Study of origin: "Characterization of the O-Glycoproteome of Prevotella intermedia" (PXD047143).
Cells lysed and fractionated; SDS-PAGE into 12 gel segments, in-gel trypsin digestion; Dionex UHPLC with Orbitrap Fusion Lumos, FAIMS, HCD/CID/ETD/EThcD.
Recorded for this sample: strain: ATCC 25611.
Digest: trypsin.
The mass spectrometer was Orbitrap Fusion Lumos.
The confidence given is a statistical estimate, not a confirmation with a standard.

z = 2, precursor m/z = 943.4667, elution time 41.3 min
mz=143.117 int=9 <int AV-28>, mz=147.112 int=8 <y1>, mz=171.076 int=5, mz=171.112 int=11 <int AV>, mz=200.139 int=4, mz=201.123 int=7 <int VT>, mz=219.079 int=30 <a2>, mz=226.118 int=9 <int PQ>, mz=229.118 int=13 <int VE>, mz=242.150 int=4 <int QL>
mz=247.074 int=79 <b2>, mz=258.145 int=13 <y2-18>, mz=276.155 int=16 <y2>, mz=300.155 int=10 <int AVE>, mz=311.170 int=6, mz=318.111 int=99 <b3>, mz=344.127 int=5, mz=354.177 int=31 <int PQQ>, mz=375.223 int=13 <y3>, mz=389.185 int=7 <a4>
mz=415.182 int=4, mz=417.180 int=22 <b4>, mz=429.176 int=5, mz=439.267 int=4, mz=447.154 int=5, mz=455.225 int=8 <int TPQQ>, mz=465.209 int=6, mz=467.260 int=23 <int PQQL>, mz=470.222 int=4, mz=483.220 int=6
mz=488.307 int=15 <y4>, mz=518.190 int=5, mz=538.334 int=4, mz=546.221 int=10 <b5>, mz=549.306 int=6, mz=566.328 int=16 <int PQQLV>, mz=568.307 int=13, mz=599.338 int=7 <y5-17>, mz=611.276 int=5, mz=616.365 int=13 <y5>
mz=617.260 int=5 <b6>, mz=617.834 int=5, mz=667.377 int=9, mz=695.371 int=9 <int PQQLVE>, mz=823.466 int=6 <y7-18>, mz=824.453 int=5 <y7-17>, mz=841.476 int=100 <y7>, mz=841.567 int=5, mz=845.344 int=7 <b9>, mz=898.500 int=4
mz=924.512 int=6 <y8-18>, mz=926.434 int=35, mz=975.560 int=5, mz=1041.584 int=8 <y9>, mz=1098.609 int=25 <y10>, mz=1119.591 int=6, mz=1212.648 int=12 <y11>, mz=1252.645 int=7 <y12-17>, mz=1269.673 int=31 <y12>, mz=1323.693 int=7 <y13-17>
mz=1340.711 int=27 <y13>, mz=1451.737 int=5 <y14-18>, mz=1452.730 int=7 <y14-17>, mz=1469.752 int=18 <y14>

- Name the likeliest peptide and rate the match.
  DMAVEAGNGVTPQQLVEK, 0.99

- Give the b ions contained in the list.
  b2, b3, b4, b5, b6 and b9.

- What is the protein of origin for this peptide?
  Putative peptidyl-prolyl cis-trans isomerase (PIOMA14_I_1800, A0A0S3ULB6), residues 262 to 279; it is shared, with other genes numbering 10.

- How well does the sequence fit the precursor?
  Calculated m/z: 943.4698; error: -3.3 ppm.